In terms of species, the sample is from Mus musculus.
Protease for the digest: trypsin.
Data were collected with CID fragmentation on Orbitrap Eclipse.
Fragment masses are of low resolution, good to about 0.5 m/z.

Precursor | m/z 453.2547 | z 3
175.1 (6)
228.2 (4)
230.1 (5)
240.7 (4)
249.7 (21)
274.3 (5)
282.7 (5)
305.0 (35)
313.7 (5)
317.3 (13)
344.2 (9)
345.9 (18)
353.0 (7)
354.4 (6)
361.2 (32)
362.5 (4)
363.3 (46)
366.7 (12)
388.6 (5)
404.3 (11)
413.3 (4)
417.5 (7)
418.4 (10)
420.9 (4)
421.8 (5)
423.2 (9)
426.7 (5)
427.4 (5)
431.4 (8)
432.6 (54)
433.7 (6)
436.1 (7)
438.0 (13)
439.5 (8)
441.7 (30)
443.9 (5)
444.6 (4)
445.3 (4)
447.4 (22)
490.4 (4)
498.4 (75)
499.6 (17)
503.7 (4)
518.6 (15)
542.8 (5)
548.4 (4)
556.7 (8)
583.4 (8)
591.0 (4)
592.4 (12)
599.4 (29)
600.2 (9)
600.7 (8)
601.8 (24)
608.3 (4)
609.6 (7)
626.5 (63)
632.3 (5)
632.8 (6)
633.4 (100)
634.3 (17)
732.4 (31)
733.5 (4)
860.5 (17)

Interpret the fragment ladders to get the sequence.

The precursor sits at m/z 453.2547 with charge 3+, so the neutral mass is 1356.742 Da.

For the y series, read from the C-terminus and start from water plus a proton (19.018):
y1 175.1: +156.1 = R
y2 274.3: +99.2 = V
y3 361.2: +86.9 = S
y4 498.4: +137.2 = H
y5 626.5: +128.1 = Q
How far from the last y ion to MH+? 731.2 = a gap (residues unknown)

For the b series, read from the N-terminus and start from a proton (1.007):
b1 404.3: +403.3 = V with the terminal +304.21
b3 633.4: +229.1 = a gap that could be D + N, or Q + T
b4 732.4: +99.0 = V
b5 860.5: +128.1 = Q

Partial sequence: [TMTpro]-V<229.1>VQHSVR.

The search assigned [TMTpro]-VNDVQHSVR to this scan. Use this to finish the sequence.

The gap of 229.1 is ND, calculated 229.070.
Total: 1356.743 Da calculated, 1356.742 Da from the precursor.

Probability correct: 99%
Peak assignments: {"175.1": "y1", "249.7": "y4 2+", "274.3": "y2", "313.7": "y5 2+", "317.3": "b3 2+", "344.2": "y3-NH3", "361.2": "y3", "363.3": "y6 2+", "366.7": "b4 2+", "404.3": "b1", "420.9": "y7 2+", "421.8": "b5-H2O 2+", "447.4": "prec-H2O 3+", "498.4": "y4", "592.4": "b8 2+", "608.3": "y5-H2O", "626.5": "y5", "633.4": "b3", "634.3": "b3 13C", "732.4": "b4", "733.5": "b4 13C", "860.5": "b5"}